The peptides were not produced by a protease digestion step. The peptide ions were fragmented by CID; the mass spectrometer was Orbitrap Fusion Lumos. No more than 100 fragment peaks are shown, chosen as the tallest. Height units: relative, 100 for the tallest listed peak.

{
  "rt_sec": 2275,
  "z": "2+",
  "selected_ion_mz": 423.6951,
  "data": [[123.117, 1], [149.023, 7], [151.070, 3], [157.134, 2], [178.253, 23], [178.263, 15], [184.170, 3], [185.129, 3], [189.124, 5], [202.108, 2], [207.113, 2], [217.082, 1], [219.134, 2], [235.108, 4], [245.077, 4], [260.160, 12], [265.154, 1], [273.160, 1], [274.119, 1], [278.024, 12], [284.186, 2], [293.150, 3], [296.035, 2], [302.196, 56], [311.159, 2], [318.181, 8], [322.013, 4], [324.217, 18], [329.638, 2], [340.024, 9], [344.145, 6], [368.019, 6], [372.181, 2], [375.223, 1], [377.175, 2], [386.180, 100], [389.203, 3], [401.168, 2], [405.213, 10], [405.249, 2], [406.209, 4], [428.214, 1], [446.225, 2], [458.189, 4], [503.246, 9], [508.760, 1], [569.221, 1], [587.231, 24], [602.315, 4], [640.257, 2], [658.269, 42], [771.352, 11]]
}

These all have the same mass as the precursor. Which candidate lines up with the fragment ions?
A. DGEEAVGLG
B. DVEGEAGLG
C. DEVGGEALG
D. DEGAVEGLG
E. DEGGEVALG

(C)
Totals of matched b and y ions: 3 for A, 7 for B, 13 for C, 5 for D and 7 for E.

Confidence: secure
Interpreted peaks: 189.124 (y2), 260.160 (y3), 389.203 (y4), 446.225 (y5), 503.246 (y6), 602.315 (y7), 245.077 (b2), 344.145 (b3), 401.168 (b4), 458.189 (b5), 587.231 (b6), 658.269 (b7), 771.352 (b8), 428.214 (y5-H2O), 569.221 (b6-H2O), 640.257 (b7-H2O), 217.082 (a2)